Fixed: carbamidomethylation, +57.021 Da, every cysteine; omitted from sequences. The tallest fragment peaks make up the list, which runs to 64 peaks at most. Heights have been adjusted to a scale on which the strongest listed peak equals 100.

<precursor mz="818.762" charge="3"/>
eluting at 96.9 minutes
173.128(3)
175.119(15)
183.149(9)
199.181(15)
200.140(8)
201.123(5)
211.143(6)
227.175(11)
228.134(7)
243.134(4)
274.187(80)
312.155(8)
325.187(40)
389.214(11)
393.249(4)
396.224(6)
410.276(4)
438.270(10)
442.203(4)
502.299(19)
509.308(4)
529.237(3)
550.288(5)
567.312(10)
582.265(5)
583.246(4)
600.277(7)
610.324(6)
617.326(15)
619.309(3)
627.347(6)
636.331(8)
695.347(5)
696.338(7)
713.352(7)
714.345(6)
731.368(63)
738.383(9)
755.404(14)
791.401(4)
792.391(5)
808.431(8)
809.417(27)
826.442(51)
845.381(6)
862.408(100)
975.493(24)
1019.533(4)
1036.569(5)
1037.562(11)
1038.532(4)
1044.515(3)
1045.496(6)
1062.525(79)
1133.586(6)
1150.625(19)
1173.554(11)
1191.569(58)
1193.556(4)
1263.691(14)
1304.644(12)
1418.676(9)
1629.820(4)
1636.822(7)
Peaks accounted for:
175.119: y1
274.187: y2
389.214: y3
502.299: y4
617.326: y5
731.368: y6
862.408: y7
975.493: y8
1062.525: y9
1191.569: y10
1304.644: y11
227.175: b2
627.347: b6
755.404: b7
826.442: b8
1036.569: b10
1150.625: b11
713.352: y6-18
714.345: y6-17
845.381: y7-17
1044.515: y9-18
1045.496: y9-17
1173.554: y10-18
610.324: b6-17
738.383: b7-17
808.431: b8-18
809.417: b8-17
1133.586: b11-17
199.181: a2
173.128: int. LS-28
183.149: int. PL-28
200.140: int. LN-28
201.123: int. LS
211.143: int. PL
228.134: int. LN
243.134: int. IE
325.187: int. PLN
396.224: int. APLN
438.270: int. PLNI
442.203: int. ANQQ
567.312: int. PLNIE
Peptide matches:
  ILSANQQAPLNIESLMNDIDVR (99%)
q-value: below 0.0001 | Precursor neutral mass: 2453.264 Da

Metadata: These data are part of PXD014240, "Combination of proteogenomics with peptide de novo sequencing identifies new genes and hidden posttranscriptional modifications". The sample comes from Sordaria macrospora. The sample: strain: R19027 (wild type); genotype: wild type; genome: PRJNA391581; material: mycelium; time: 7 days; medium: BMM liquid medium; method: trypsin digestion, pH 8. Enzyme: trypsin.